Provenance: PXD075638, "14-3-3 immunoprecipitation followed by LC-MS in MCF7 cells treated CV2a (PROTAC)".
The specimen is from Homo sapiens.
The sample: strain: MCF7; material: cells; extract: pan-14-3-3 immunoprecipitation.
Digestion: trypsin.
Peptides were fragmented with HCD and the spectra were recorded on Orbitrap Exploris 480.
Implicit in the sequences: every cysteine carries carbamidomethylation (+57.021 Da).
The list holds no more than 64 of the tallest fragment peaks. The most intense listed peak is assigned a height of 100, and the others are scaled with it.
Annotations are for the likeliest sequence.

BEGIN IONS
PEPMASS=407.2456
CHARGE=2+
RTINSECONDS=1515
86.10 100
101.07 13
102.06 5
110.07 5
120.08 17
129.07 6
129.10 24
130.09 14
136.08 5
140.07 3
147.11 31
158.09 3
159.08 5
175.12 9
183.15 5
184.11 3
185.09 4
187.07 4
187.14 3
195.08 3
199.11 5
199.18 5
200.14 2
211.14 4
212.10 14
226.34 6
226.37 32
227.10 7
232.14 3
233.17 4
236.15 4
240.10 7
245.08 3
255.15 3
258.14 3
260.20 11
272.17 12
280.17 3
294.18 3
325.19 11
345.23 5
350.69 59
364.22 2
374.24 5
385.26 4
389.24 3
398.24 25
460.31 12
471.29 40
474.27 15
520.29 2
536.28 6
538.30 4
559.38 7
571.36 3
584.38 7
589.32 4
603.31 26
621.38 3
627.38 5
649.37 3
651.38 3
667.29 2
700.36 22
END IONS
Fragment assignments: 86.10 L/I immonium, 101.07 a1, 129.10 y1-H2O, 130.09 y1-NH3, 147.11 y1, 212.10 b2-H2O, 236.15 y4²⁺, 260.20 y2, 325.19 b3-H2O, 374.24 y3, 398.24 p-H2O²⁺, 471.29 y4, 536.28 b5-H2O, 584.38 y5, 649.37 b6-H2O
Leading candidate: QTLPNLK
ID confidence: 0.99
Elemental formula: C36H64N10O11; Calculated mass: 812.4756 Da; Error: +1.3 ppm; Bond coverage: 5 of 6; Taxon: Homo sapiens
Likely interfering peptide: LPEELGR [z=2] - 175.12 y1, 211.14 b2, 232.14 y2, 345.23 y3, 474.27 y4, 603.31 y5, 700.36 y6